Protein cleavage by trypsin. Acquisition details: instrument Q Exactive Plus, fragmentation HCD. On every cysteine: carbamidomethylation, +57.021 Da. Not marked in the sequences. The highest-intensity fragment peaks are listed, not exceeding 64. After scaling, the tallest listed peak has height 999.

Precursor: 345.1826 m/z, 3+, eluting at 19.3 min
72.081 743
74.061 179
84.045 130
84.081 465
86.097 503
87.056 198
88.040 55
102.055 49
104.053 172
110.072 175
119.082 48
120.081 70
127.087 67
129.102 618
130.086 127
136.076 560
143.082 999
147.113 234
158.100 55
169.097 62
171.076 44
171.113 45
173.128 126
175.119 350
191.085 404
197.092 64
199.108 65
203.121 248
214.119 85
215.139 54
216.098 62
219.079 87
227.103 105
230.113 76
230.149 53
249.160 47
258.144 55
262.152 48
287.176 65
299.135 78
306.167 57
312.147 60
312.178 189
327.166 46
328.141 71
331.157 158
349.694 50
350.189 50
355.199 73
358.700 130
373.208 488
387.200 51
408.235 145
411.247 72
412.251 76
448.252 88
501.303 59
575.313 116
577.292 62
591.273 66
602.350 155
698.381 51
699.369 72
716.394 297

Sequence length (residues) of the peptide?
Residues: 9.

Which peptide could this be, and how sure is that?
{"SMVNTKPEK": "confident, 99%"}

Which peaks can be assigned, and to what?
72.081 imm(V); 74.061 y1 2+; 84.045 imm(E-H2O); 84.081 imm(K-NH3); 87.056 imm(N); 102.055 imm(E); 104.053 imm(M); 129.102 y1-H2O; 130.086 y1-NH3; 147.113 y1; 191.085 a2; 219.079 b2; 258.144 y2-H2O; 349.694 y6-H2O 2+; 350.189 y6-NH3 2+; 355.199 y3-H2O; 358.700 y6 2+; 373.208 y3; 408.235 y7 2+; 501.303 y4; 602.350 y5; 698.381 y6-H2O; 699.369 y6-NH3; 716.394 y6

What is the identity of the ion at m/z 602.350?
Ion: y5. m/z: 602.350. Corresponds to the last 5 residues (TKPEK), charge 1+.